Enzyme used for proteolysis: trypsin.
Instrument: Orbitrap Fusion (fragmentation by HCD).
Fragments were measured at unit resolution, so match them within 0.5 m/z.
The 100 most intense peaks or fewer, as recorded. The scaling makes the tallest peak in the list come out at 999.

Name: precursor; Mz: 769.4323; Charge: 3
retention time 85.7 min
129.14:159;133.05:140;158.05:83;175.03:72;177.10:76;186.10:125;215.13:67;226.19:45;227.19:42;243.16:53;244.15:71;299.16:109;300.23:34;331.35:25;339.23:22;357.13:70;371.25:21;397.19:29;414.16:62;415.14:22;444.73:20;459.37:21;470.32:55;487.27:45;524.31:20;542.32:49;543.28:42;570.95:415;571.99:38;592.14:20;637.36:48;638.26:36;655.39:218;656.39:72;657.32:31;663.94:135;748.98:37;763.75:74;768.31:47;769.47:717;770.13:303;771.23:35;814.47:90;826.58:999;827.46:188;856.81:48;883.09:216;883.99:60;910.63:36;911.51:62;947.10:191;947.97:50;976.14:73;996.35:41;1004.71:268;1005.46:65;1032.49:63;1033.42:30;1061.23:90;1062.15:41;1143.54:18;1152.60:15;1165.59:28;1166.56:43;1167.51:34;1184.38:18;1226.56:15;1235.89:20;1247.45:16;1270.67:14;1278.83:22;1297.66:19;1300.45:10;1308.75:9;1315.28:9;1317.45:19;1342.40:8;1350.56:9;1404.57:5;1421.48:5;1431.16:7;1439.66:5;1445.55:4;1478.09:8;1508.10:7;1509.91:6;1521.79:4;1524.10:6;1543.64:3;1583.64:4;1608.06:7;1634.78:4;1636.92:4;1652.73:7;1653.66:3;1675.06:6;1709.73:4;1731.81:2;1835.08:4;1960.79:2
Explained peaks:
* 175.03 = y1 +R
* 487.27 = y4 +LAQ
* 244.15 = y4 2+
* 570.95 = y10 2+
* 663.94 = y12 2+ +AD
* 826.58 = y15 2+ +PLD
* 883.09 = y16 2+ +I
* 947.10 = y17 2+ +K
* 1004.71 = y18 2+ +D
* 1061.23 = y19 2+ +L
* 186.10 = b2 +NA
* 299.16 = b3 +L
* 414.16 = b4 +D
* 542.32 = b5 +K
* 655.39 = b6 +I
* 1166.56 = b11
* 910.63 = b17 2+
* 357.13 = y3-NH3
* 470.32 = y4-NH3
* 397.19 = b4-NH3
* 524.31 = b5-H2O
* 637.36 = b6-H2O
* 158.05 = a2 or y1-NH3
* 763.75 = parent-H2O 3+
* 415.14 = b4 iso1
* 656.39 = b6 iso1
* 1167.51 = b11 iso1
Candidate peptides:
1) NALDKIPLDADLRAAIELAQR, probable
Modifications: none | Mass error: -0.1 ppm | Intensity explained: 53% | Bond coverage: 9 of 20 | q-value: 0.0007 | Neutral mass: 2305.275 Da